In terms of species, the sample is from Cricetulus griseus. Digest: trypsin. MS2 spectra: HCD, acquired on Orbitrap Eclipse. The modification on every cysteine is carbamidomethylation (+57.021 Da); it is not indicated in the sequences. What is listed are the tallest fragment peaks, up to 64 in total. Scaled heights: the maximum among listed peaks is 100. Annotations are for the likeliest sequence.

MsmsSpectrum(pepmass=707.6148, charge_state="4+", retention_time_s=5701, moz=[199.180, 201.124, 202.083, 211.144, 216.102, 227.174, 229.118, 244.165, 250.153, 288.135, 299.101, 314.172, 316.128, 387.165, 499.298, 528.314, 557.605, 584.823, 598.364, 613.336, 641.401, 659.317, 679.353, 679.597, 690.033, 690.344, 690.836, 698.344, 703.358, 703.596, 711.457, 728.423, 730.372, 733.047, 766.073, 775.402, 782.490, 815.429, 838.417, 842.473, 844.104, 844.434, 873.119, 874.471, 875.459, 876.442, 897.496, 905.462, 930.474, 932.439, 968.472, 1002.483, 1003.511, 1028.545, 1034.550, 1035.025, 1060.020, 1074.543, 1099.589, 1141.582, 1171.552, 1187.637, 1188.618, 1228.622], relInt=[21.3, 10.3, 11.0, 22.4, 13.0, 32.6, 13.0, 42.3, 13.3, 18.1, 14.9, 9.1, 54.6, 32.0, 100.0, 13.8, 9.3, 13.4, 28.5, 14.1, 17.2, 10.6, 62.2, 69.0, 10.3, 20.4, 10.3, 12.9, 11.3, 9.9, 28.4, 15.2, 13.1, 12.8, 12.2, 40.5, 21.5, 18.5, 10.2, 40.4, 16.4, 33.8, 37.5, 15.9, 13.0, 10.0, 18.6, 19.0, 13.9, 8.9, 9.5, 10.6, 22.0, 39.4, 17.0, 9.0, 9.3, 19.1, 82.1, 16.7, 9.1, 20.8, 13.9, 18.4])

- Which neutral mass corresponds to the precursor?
  The m/z less the proton mass (1.00728), all multiplied by 4, is 2826.430 Da.

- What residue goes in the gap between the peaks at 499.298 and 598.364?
  Gap 99.066: valine (V), residue mass 99.068.

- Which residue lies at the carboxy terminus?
  Arginine [R].

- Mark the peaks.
  - y4, 499.298
- y24++++, 679.353
- y23+++, 873.119
- y22+++ isotope, 844.434
- y5, 598.364
- y6, 711.457
- b2, 211.144
- y7, 782.490
- y24+++, 905.462
- y18++, 1034.550
- y10, 1141.582
- y22+++, 844.104
- b6-H2O, 613.336
- y4++, 250.153
- b13++, 730.372
- y19+++, 733.047
- y20+++, 766.073
- precursor-NH3++++, 703.358
- y18+++, 690.033

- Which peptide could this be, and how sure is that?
  LPSSFVEPVRSEMVKDEDALVPQVR
Estimated confidence: strong
Competing matches: -
Likely also present: WEAWNSLGNLPK [z=2] - y2 244.165, b2 316.128, b3 387.165, y5 528.314, y6 641.401, y8 842.473, y10 1099.589, b10 1171.552